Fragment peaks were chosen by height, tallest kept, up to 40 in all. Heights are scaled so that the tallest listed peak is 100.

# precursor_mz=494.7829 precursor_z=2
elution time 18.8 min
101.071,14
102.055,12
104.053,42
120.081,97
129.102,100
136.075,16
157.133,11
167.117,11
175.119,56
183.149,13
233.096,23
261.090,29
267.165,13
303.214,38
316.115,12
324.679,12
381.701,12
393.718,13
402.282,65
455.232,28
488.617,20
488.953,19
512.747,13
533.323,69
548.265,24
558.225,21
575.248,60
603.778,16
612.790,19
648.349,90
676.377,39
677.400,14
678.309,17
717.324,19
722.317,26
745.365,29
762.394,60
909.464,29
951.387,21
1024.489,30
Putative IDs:
1. AIQPIGYAR 90%
Mods: none; Theoretical neutral mass: 987.5502 Da; Precursor error: +1.1 ppm; Share of listed intensity explained: 12%; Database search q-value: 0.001; Species: Akkermansia muciniphila; Measured neutral mass: 987.551 Da; Order not shown by the fragments: A1-Q3, P4-A8
Annotation:
101.07  imm(Q)
136.08  imm(Y)
157.13  a2
167.12  b2-H2O
175.12  y1
676.38  y6
Looks chimeric with: KMEADFNDMVKR (3+), giving y2 303.21, y3 402.28, y4 533.32, b5 575.25, y5 648.35, b6 722.32, y6 762.39, y7 909.46, b8 951.39, y8 1024.49

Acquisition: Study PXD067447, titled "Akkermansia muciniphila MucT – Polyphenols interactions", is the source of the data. The sample is from Akkermansia muciniphila ATCC BAA-835. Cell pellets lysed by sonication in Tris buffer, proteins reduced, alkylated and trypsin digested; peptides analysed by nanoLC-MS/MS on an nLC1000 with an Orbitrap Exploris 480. Recorded for this sample: strain: MucT (ATCC BAA-835); material: cells; medium: basal medium; treatment: vehicle control; time: 21 h. Digestion: trypsin. Acquisition details: instrument Orbitrap Exploris 480, fragmentation HCD.